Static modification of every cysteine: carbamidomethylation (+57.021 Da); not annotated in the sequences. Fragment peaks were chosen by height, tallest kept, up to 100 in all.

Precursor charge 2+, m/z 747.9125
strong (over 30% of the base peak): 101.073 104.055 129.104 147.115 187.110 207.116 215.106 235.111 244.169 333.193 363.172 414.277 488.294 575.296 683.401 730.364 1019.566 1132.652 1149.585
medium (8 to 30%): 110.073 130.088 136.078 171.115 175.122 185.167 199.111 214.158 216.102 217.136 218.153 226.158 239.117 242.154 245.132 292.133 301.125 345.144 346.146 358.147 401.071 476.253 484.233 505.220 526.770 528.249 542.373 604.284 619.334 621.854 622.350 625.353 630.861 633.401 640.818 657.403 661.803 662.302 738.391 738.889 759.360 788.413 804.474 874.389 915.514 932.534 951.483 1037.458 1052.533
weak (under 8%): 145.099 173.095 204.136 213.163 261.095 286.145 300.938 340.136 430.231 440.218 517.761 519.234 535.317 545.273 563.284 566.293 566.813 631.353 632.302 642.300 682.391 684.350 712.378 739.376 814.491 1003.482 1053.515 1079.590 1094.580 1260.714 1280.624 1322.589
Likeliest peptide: AYQISQFDKPVAK
Assignment confidence: 99%
Chemical formula: C69H107N17O20
Monoisotopic mass: 1493.7878 Da
Share of listed intensity explained: 34%
Backbone bonds with an ion: 10 of 12
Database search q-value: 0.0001
Species: Brochothrix thermosphacta
Peak identities:
363.17,b3
1019.57,y9
101.07,imm Q
414.28,y4
207.12,a2
1132.65,y10
235.11,b2
129.10,y1-H2O
147.12,y1
136.08,imm Y
542.37,y5
218.15,y2
622.35,y11-NH3++
804.47,y7
476.25,b4
621.85,y11-H2O++
630.86,y11++
657.40,y6
130.09,y1-NH3
932.53,y8
346.15,b3-NH3
915.51,y8-NH3
1260.71,y11
Another precursor seems to contribute: ATDGLYDQFGHDR (2+, m/z 747.85): b2 173.10, y1 175.12, b4 345.14, y4 484.23, y6 759.36, y7 874.39, y8 1037.46, y11 1322.59

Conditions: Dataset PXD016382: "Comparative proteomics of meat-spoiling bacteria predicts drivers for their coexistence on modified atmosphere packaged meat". Enzymatic digestion was performed using trypsin. Tandem mass spectra were obtained on Q Exactive HF-X by means of HCD fragmentation.